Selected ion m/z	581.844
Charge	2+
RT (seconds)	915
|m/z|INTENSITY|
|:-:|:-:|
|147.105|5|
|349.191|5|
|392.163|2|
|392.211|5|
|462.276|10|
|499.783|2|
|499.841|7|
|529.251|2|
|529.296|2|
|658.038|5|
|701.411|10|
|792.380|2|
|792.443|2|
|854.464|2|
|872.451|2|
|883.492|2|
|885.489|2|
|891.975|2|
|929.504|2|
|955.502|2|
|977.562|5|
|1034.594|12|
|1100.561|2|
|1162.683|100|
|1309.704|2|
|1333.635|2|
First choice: KGYIPVISASK - 99%
Share of listed intensity explained: 75%
Backbone bonds with an ion: 5 of 10
Measured neutral mass: 1161.673 Da
Assigned peaks:
- 1162.68: precursor
- 1034.59: y10
- 462.28: b4
- 701.41: y7
- 349.19: b3
- 392.21: y4
- 977.56: y9
- 499.78: b10-H2O^2+

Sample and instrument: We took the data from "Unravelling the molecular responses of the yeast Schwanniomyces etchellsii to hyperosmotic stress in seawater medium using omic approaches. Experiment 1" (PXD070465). Sample details: organism: Schwanniomyces etchellsii; strain: CECT 11406; material: yeast cells. Protease: trypsin. MS/MS acquired on TripleTOF 6600+.